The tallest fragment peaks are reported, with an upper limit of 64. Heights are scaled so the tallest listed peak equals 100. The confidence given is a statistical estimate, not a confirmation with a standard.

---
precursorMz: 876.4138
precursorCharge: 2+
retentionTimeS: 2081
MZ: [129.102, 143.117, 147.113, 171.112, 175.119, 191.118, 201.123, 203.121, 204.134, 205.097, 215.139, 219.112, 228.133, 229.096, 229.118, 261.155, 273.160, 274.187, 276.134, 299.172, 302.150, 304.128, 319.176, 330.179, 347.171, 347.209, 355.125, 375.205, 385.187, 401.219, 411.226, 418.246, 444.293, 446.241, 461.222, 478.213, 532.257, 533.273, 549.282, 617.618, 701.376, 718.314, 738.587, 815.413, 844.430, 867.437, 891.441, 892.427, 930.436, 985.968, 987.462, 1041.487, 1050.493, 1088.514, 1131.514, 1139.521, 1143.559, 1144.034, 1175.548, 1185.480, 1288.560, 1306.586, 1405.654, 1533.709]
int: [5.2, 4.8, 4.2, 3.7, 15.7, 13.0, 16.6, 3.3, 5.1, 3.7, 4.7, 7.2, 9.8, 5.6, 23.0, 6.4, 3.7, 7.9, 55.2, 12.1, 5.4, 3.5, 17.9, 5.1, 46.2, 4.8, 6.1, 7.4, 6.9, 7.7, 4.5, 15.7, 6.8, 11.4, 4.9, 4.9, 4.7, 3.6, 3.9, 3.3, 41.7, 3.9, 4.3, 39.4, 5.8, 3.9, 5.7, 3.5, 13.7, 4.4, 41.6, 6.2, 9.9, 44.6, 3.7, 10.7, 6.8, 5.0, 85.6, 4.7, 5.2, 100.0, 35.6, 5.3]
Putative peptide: AFGAVMSTGDNPC(+57.02)GIVR - firm
Modified residues: carbamidomethylation on C13
Chemical formula: C73H118N22O24S2
Share of listed intensity explained: 72%
Organism: Pseudoramibacter alactolyticus
Measured neutral mass: 1750.813 Da
Stretches of unproven order: A1-F2, P12-C13, G14-I15
Matched peaks: 1306.586 [y12] | 1175.548 [y11] | 276.134 [b3] | 347.171 [b4] | 1088.514 [y10] | 701.376 [y6] | 987.462 [y9] | 815.413 [y7] | 1405.654 [y13] | 319.176 [a4] | 175.119 [y1] | 418.246 [a5] | 930.436 [y8] | 191.118 [a2] | 446.241 [b5] | 228.133 [internal GAV] | 274.187 [y2] | 375.205 [internal FGAV] | 219.112 [b2] | 444.293 [y4] | 1533.709 [y15] | 143.117 [internal AV-28] | 171.112 [internal AV] | 205.097 [internal FG]

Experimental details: Species listed for the study: Anaerostipes caccae and Pseudoramibacter alactolyticus. Recorded for this sample: material: cells; time: mid-exponential phase. Enzyme: trypsin. Which instrument and fragmentation? Q Exactive and HCD.